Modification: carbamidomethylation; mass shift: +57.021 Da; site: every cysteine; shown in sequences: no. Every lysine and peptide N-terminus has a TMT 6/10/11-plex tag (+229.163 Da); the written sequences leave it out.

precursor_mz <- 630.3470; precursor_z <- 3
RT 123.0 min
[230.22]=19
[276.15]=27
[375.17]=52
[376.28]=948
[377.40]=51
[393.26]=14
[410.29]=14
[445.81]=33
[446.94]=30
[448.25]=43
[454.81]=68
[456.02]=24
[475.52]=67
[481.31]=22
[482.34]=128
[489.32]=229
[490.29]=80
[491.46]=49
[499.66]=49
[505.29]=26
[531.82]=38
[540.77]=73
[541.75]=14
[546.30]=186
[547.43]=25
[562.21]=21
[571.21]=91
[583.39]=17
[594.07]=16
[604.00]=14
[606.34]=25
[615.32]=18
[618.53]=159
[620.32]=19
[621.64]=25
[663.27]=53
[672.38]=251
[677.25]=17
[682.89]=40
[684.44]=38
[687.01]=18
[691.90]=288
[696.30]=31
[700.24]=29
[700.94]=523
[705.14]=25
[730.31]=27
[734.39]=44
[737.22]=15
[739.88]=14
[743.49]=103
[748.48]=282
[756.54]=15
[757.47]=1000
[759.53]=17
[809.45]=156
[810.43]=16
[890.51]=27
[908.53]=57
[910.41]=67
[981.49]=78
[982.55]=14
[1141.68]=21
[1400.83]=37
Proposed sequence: YW(+3.99)LITACDSGIK [good, 90%]
Mods: oxidation to kynurenine on W2
Formula: C80[13C]8H139N17[15N]2O24S
Calculated mass: 1888.0170 Da
Share of listed intensity explained: 80%
Cleavages seen: 8 of 11
Species: Paratrimastix pyriformis
Peaks accounted for: y1 376.28 | y1 isotope 377.40 | y6-H2O 2+ 445.81 | y6 2+ 454.81 | y7-H2O 2+ 481.31 | b6-H2O 2+ 482.34 | y2 489.32 | y8-H2O 2+ 531.82 | y8 2+ 540.77 | y3 546.30 | y3 isotope 547.43 | b7 2+ 571.21 | b9-H2O 2+ 663.27 | b9 2+ 672.38 | b10-H2O 2+ 691.90 | b3 696.30 | b10 2+ 700.94 | y5-H2O 730.31 | y5 748.48 | b11 2+ 757.47 | b4 809.45 | b4 isotope 810.43 | y6-H2O 890.51 | y6 908.53 | b5 910.41 | b6 981.49 | b6 isotope 982.55 | b7 1141.68

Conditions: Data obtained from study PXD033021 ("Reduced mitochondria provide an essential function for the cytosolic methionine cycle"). Taxonomy: Paratrimastix pyriformis. Experimental condition: material: cells; tmt channels: differential centrifugation subcellular fractions (LOPIT). The protein sample was treated with trypsin for digestion. Instrument used: Orbitrap Fusion. Fragmentation used: CID. Fragment masses are of low resolution, good to about 0.5 m/z.